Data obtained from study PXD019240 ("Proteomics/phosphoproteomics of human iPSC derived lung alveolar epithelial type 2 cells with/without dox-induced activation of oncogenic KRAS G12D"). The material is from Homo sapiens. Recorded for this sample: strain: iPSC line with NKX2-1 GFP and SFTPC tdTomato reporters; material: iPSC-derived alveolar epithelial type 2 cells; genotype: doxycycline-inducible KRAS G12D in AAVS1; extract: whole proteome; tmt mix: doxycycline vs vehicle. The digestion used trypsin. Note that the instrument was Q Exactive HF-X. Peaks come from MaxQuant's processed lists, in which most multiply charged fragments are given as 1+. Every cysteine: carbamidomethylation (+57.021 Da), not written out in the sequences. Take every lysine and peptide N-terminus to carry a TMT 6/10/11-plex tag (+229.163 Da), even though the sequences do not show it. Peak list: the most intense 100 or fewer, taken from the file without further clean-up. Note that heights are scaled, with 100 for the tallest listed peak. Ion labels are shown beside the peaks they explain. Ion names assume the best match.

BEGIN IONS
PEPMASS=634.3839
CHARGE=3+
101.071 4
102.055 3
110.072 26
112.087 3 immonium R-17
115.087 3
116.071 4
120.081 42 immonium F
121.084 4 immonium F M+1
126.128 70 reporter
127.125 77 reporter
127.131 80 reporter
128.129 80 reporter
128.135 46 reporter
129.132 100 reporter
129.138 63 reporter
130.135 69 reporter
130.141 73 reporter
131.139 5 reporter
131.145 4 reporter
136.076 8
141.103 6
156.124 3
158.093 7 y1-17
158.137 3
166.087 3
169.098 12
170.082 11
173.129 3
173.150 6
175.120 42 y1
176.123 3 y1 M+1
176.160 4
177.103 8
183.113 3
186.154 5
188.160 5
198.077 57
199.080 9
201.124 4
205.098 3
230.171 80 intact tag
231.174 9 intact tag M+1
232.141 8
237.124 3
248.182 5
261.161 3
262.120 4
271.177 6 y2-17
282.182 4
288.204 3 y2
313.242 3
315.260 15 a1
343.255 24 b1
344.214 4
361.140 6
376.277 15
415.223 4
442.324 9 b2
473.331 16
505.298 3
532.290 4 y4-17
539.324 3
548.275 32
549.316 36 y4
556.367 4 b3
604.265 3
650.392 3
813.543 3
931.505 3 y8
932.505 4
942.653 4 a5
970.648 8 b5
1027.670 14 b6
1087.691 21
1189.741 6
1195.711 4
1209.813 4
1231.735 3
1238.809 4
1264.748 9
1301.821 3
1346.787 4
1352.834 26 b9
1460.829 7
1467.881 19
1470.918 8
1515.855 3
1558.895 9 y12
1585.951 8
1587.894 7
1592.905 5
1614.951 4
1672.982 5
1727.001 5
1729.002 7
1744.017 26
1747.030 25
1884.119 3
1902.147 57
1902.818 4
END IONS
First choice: LVNGKGPLDNFLR
Probability: 99%
Modified residues: only the fixed ones; Formula: C81[13C]8H147N21[15N]2O22; Mass error: -0.1 ppm; Backbone bonds with an ion: 8 of 12; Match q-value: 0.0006; Species: Homo sapiens; Precursor neutral mass: 1900.130 Da